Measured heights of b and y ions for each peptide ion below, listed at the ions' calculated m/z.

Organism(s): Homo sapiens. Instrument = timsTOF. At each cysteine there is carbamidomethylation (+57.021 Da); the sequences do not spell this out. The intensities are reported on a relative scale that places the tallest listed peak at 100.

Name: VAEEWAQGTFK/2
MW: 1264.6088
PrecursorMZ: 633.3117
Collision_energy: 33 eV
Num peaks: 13
300.155 18 b3
395.229 59 y3
429.198 36 b4
452.250 100 y4
580.309 39 y5
615.277 60 b5
651.346 71 y6
686.314 24 b6
837.425 91 y7
871.394 19 b8
966.468 31 y8
1095.510 71 y9
1166.548 26 y10

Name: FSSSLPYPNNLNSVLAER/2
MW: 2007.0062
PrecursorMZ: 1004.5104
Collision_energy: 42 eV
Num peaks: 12
375.199 59 y3
409.172 63 b4
488.283 81 y4
522.256 65 b5
619.309 48 b6
674.383 78 y6
782.372 50 b7
788.426 100 y7
1015.553 42 y9
1129.596 65 y10
1226.649 41 y11
1486.765 76 y13

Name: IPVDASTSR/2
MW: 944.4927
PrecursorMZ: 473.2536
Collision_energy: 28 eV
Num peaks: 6
262.151 33 y2
450.231 28 y4
521.268 33 y5
636.295 100 y6
735.363 38 y7
832.416 27 y8

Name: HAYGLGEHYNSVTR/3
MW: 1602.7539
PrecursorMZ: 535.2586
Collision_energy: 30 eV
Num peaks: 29
209.103 29 b2
276.167 29 y2
370.190 66 y6^2
372.167 28 b3
375.235 45 y3
429.188 32 b4
433.201 68 b8^2
438.720 49 y7^2
462.267 14 y4
503.241 36 y8^2
514.733 53 b9^2
531.752 80 y9^2
542.272 20 b5
571.754 46 b10^2
576.310 86 y5
588.294 15 y10^2
599.294 30 b6
615.270 45 b11^2
616.805 35 y11^2
698.336 82 y12^2
715.328 19 b13^2
728.336 47 b7
733.855 38 y13^2
739.373 100 y6
865.395 13 b8
876.432 17 y7
1005.475 13 y8
1062.496 24 y9
1232.602 16 y11

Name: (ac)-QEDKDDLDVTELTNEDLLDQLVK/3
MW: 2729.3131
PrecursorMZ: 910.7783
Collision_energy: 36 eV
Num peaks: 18
246.181 76 y2
487.324 39 y4
550.741 100 b9^2
601.265 74 b10^2
602.351 62 y5
644.343 72 y11^2
665.786 51 b11^2
700.885 63 y12^2
715.435 66 y6
722.328 53 b12^2
773.295 26 b6
828.519 39 y7
894.395 47 b15^2
943.546 45 y8
1001.406 48 b8
1008.450 34 b17^2
1100.474 73 b9
1186.631 23 y10

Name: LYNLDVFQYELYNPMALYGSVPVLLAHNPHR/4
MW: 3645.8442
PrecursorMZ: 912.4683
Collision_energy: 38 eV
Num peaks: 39
277.155 17 b2
366.188 58 y6^2
391.198 92 b3
409.231 18 y3
422.730 23 y7^2
504.282 36 b4
523.274 13 y4
577.333 50 y10^2
619.309 47 b5
626.867 31 y11^2
660.332 12 y5
670.383 34 y12^2
698.894 89 y13^2
718.377 25 b6
731.370 29 y6
780.426 50 y14^2
836.968 30 y15^2
844.454 9 y7
865.445 35 b7
872.486 48 y16^2
938.007 21 y17^2
957.538 8 y8
986.533 100 y18^2
993.504 27 b8
1043.554 39 y19^2
1056.606 21 y9
1125.086 26 y20^2
1153.659 38 y10
1156.567 12 b9
1181.628 42 y21^2
1246.149 14 y22^2
1252.727 9 y11
1285.610 20 b10
1327.681 30 y23^2
1339.759 21 y12
1396.781 10 y13
1398.694 13 b11
1465.245 20 y25^2
1675.800 11 b13